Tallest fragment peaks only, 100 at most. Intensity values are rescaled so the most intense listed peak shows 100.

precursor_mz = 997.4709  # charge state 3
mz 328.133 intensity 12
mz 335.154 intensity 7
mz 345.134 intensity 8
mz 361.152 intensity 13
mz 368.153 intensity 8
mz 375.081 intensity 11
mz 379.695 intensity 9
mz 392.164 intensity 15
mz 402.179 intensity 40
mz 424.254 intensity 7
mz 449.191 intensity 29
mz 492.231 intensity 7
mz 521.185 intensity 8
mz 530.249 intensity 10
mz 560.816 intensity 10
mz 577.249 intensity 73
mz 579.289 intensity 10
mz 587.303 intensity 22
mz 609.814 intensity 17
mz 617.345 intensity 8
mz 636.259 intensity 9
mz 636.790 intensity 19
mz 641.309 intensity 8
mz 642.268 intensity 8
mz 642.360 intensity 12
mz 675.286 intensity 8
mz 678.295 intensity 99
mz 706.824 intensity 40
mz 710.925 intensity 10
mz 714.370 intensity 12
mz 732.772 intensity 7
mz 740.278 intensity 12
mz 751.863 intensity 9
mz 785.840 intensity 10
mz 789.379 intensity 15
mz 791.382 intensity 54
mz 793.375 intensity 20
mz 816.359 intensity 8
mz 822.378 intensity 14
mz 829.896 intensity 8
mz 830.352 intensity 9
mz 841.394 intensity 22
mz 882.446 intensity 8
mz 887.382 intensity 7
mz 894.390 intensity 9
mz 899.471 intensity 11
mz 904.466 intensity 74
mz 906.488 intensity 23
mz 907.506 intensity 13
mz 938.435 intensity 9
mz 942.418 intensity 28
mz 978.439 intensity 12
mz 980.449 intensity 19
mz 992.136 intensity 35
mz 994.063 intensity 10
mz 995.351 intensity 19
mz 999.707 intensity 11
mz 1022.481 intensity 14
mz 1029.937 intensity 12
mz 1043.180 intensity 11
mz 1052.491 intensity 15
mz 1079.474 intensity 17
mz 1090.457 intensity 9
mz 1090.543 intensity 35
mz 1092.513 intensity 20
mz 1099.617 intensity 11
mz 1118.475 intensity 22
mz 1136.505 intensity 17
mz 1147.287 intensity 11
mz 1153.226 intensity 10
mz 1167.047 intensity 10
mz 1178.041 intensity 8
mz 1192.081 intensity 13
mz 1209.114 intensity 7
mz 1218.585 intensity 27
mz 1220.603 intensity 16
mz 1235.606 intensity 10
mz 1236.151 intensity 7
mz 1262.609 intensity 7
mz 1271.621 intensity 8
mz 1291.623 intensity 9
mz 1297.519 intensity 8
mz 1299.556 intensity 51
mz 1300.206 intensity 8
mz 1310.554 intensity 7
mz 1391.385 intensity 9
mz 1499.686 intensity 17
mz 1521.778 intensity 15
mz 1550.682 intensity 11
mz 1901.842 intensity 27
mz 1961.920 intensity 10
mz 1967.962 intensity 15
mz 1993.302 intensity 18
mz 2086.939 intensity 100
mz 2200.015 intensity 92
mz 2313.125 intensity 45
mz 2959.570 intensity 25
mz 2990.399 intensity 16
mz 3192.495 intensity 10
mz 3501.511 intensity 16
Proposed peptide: N[Deamidated]GATPAHDAAATGYLSC[Carbamidomethyl]LQWLLTQGGC[Carbamidomethyl]R 0.98
Mass error: +3.3 ppm | Backbone bonds with an ion: 17 of 27 | Protein: Espin (Espn, Q9ET47) | Position in protein: 69-96 | Observed mass: 2989.391 Da | Order taken from the database: N1-T4, P5-A11, C27-R28
What each peak is: 2086.939 [b(20)]; 678.295 [y(6)]; 2200.015 [b(21)]; 904.466 [y(8)]; 577.249 [y(5)]; 791.382 [y(7)]; 1299.556 [b(14)]; 2313.125 [b(22)]; 706.824 [b(15)++]; 402.179 [int C[Carbamidomethyl]LQ]; 1090.543 [y(9)]; 449.191 [y(4)]; 942.418 [b(19)-NH3++]; 1218.585 [y(10)]; 1118.475 [b(13)-H2O]; 1136.505 [b(13)]; 609.814 [y(10)++]; 1499.686 [b(16)]; 1079.474 [b(12)]; 2990.399 [precursor]; 392.164 [y(3)]; 361.152 [int LSC[Carbamidomethyl]]; 978.439 [b(11)]; 1291.623 [b(25)-NH3++]; 830.352 [b(17)++]; 345.134 [b(4)]; 1271.621 [b(24)++]; 1262.609 [b(24)-H2O++]; 335.154 [y(2)]

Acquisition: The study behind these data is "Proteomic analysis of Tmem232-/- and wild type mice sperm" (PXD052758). This one is from Mus musculus. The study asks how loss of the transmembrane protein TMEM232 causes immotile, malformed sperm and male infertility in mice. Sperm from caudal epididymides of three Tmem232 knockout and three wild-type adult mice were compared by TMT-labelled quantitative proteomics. Experimental condition: material: sperm from caudal epididymis; time: 8 weeks old; multiplexed genotypes: Tmem232 knockout and wild type. The protein sample was treated with trypsin for digestion. Acquisition instrument: timsTOF Pro. Note that fragments of known charge are reported as if singly charged.